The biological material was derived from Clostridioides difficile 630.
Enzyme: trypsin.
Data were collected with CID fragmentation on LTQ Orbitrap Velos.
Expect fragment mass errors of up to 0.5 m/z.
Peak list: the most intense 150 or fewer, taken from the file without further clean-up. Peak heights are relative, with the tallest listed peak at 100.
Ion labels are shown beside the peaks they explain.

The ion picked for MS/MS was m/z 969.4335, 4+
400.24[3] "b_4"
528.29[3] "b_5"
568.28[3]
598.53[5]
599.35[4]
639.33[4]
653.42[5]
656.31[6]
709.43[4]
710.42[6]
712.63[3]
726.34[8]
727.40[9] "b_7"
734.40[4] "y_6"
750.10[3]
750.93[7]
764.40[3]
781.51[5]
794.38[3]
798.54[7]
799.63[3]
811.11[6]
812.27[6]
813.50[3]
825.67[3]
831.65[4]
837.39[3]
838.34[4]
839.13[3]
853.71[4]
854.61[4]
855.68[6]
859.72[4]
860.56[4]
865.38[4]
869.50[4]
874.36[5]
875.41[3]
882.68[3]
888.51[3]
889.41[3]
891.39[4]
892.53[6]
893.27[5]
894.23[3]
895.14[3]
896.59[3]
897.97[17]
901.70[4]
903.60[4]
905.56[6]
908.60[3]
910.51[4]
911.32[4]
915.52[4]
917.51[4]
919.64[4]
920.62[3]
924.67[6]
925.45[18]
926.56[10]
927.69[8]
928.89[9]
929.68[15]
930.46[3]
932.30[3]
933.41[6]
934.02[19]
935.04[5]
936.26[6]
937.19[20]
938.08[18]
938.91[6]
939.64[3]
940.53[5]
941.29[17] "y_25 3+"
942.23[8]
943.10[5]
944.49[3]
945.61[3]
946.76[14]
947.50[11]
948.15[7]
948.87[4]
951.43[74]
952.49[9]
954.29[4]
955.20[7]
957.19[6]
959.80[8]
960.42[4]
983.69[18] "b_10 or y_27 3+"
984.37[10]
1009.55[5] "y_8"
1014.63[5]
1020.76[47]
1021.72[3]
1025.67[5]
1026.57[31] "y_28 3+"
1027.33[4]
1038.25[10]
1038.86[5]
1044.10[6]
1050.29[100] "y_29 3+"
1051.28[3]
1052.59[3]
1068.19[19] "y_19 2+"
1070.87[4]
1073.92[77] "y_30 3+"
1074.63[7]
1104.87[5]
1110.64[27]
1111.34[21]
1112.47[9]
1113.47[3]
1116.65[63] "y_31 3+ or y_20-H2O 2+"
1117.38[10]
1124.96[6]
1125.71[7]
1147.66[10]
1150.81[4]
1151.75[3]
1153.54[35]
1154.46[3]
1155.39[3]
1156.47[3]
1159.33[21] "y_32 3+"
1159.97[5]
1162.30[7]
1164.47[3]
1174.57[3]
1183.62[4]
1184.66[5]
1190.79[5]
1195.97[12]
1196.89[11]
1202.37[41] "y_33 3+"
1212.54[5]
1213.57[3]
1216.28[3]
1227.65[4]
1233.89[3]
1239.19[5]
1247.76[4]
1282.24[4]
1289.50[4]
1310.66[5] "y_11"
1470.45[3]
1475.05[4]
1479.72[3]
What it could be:
- AAQEQQAAQGAEQAQDN[Deamidated]GPKDDNVVDADFKEVDEDK, fair
- AAQEQQAAQGAEQAQDNGPKDDN[Deamidated]VVDADFKEVDEDK, speculative
These differ only in where the modification sits.
Source protein: Chaperone protein DnaK (dnaK, Q182E8)
Precursor neutral mass: 3873.705 Da